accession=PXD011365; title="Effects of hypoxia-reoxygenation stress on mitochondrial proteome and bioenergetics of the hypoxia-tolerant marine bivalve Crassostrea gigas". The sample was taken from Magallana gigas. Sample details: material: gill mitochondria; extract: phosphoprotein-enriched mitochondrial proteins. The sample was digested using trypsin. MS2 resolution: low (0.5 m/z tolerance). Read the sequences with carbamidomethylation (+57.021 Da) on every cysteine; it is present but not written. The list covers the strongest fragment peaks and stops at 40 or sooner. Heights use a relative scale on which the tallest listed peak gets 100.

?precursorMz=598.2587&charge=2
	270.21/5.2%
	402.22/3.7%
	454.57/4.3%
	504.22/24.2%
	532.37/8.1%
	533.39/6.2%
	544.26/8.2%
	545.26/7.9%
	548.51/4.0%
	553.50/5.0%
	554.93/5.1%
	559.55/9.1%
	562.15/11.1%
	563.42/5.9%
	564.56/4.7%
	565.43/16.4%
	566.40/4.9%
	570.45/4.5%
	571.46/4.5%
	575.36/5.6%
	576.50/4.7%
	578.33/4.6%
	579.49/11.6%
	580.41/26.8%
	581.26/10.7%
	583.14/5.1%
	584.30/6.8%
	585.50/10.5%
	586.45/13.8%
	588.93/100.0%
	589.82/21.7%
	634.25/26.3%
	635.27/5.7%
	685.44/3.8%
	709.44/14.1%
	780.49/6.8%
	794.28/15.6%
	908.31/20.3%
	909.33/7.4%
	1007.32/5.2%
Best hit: STVNCPECTK (0.99)
Theoretical neutral mass: 1194.5009 Da; Explained intensity: 52%; Bond coverage: 5 of 9; Precursor neutral mass: 1194.503 Da; Residues whose order the peaks leave open: P6-K10
Peak identities: [(270.21, "b3-H2O"), (402.22, "b4"), (454.57, "y7(2+)"), (504.22, "y8(2+)"), (544.26, "b5-H2O"), (554.93, "y9(2+)"), (562.15, "b5"), (588.93, "parent-H2O(2+)"), (634.25, "y5"), (635.27, "y5 M+1"), (794.28, "y6"), (908.31, "y7"), (909.33, "y7 M+1"), (1007.32, "y8")]